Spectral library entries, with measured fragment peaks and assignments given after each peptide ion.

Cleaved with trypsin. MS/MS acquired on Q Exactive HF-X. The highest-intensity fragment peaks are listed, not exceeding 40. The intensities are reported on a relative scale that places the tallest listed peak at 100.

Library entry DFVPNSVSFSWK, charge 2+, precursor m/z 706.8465
pk 101.071 8
pk 102.055 15
pk 110.071 29
pk 120.081 51 = immonium F
pk 129.102 42 = y1-H2O
pk 130.086 11 = y1-NH3
pk 136.076 30
pk 147.113 22 = y1
pk 159.092 12 = immonium W
pk 169.134 9 = int VP-CO
pk 175.119 14
pk 185.165 11
pk 197.128 10 = int VP
pk 201.123 9
pk 204.134 9
pk 212.103 15 = int PN
pk 213.159 9
pk 215.139 8
pk 217.082 8
pk 229.118 9
pk 235.107 100 = a2
pk 263.102 74 = b2
pk 299.134 9 = int PNS
pk 343.234 15
pk 385.184 11
pk 420.224 10 = y3
pk 440.259 9
pk 526.264 22 = y9^2+
pk 567.292 8 = y4
pk 629.305 12
pk 654.324 23 = y5
pk 700.340 9
pk 730.320 13
pk 769.361 22
pk 787.368 13
pk 840.423 19 = y7
pk 954.468 17 = y8
pk 1018.494 9
pk 1051.519 73 = y9
pk 1105.529 12
Conf.: very high

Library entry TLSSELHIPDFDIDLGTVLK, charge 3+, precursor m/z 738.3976
pk 101.071 8
pk 110.071 10 = immonium H
pk 120.081 20 = immonium F
pk 129.102 4 = y1-H2O
pk 143.118 5
pk 147.112 4 = y1
pk 159.076 3 = int GT
pk 187.144 100 = a2
pk 201.123 4 = int LS
pk 213.087 3 = int PD
pk 215.139 19 = b2
pk 223.155 5 = int LH-CO
pk 251.150 8 = int LH
pk 260.196 5 = y2
pk 304.113 3 = int SSE
pk 334.139 3
pk 364.233 3 = int LHI
pk 467.224 4 = int SELH
pk 475.181 4 = int PDFD
pk 517.333 7 = y5
pk 526.261 10
pk 536.245 3
pk 554.256 28
pk 580.307 4
pk 630.417 10 = y6
pk 639.345 6
pk 667.340 22
pk 745.444 10 = y7
pk 768.387 5 = b7
pk 858.528 5 = y8
pk 881.473 4 = b8
pk 884.444 7
pk 940.986 3
pk 973.554 3 = y9
pk 1000.020 4 = y18^2+
pk 1120.627 4 = y10
pk 1314.694 3 = y12-H2O
pk 1332.702 38 = y12
pk 1363.675 3
pk 1445.782 4 = y13
Conf.: very high